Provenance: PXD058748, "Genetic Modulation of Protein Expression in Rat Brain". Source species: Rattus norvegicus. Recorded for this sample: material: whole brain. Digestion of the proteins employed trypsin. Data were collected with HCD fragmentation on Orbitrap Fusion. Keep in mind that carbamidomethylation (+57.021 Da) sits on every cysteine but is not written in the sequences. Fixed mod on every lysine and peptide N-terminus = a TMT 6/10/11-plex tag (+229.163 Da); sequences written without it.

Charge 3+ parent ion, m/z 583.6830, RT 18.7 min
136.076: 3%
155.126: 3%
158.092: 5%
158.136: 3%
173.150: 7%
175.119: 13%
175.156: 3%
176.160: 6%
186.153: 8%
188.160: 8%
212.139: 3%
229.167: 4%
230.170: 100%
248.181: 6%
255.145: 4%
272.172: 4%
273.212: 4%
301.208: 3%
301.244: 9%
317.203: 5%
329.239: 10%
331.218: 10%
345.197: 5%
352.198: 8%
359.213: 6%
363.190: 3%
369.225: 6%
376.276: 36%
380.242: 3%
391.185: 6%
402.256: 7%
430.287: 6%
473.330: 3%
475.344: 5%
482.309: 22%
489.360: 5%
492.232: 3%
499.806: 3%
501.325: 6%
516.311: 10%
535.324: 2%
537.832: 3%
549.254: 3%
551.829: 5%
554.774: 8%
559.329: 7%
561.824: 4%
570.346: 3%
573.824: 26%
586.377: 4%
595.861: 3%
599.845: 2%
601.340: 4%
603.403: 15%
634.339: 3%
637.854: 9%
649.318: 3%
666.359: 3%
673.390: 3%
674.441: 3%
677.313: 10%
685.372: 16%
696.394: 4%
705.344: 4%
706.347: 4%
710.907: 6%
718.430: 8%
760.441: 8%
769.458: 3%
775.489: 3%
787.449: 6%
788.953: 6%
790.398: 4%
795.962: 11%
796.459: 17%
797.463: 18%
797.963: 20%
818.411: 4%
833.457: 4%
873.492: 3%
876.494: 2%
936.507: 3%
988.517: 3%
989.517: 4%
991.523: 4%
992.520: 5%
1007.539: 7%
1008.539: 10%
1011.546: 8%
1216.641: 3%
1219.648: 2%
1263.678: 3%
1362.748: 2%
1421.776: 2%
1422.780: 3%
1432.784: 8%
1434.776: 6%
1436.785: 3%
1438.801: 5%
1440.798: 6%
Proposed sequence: VTEKDDQVK
Match probability: 99%
Elemental formula: C68[13C]12H136N15[15N]3O24 | Theoretical neutral mass: 1748.0288 Da | Precursor error: -1.0 ppm | Explained intensity: 35% | Cleavages seen: 8 of 8 | Observed mass: 1748.027 Da | Residues the ladder does not order: none
Peak assignments:
230.170 intact tag
301.244 a_1
329.239 b_1
376.276 y_1
430.287 b_2
475.344 y_2
516.311 b_5^2
559.329 b_3
573.824 b_6^2
586.377 y_3-NH3
595.861 y_6^2
603.403 y_3
637.854 b_7^2
710.907 y_8^2
718.430 y_4
833.457 y_5